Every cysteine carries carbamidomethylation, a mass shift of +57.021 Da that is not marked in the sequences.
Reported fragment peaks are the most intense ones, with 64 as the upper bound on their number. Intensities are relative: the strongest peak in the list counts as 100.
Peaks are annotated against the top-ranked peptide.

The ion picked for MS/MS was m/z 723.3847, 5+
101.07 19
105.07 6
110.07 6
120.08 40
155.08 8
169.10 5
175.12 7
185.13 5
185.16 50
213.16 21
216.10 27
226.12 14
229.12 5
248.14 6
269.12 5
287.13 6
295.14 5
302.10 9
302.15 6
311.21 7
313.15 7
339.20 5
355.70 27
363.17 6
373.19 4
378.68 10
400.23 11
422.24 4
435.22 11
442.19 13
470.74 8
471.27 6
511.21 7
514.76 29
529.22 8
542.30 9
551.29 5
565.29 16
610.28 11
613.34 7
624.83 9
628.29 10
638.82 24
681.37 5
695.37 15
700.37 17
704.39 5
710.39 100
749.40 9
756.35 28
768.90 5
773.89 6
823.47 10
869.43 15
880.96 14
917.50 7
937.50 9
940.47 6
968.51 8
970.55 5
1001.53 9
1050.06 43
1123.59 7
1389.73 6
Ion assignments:
| m/z | ion |
|---|---|
| 101.07 | imm(Q) |
| 110.07 | imm(H) |
| 120.08 | imm(F) |
| 155.08 | internal PG |
| 169.10 | internal PA |
| 175.12 | y(1) |
| 185.13 | internal LA |
| 185.16 | a(2) |
| 213.16 | b(2) |
| 216.10 | internal SQ |
| 226.12 | internal PQ |
| 269.12 | internal ASQ-H2O |
| 287.13 | internal ASQ |
| 295.14 | internal PSQ-H2O |
| 302.15 | internal FPG |
| 313.15 | internal PSQ |
| 339.20 | internal PGAI |
| 355.70 | y(7) 2+ |
| 363.17 | internal SQF |
| 373.19 | internal QFP |
| 400.23 | y(3) |
| 442.19 | internal PSQE |
| 471.27 | y(4) |
| 529.22 | internal PSQES |
| 542.30 | y(5) |
| 613.34 | y(6) |
| 628.29 | internal PSQESV |
| 700.37 | y(21) 3+ |
| 710.39 | y(7) |
| 749.40 | y(22) 3+ |
| 773.89 | y(15) 2+ |
| 823.47 | y(8) |
| 880.96 | y(17) 2+ |
| 937.50 | y(18) 2+ |
| 968.51 | b(9) |
| 970.55 | y(9) |
| 1001.53 | y(20) 2+ |
| 1050.06 | y(21) 2+ |
| 1123.59 | y(22) 2+ |
Candidate sequences:
1) VIPSQESVQLASQFPGAITLTHSGGHFIPAAAPQR	high, 90%
Formula: C162H254N46O48
Calculated mass: 3611.8849 Da
Precursor error: +0.6 ppm
Organism: Homo sapiens
Precursor neutral mass: 3611.887 Da
Order not shown by the fragments: V1-I2, P3-Q9, L10-Q13, G16-A17, T19-L20, T21-H26, P33-Q34

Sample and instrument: Organism(s): Homo sapiens. The sample: run type: fraction series; strain: MHCC97H; material: cells; health: hepatocellular carcinoma; method: Q Exactive, data-dependent LC-MS/MS. The experiment used HCD for fragmentation.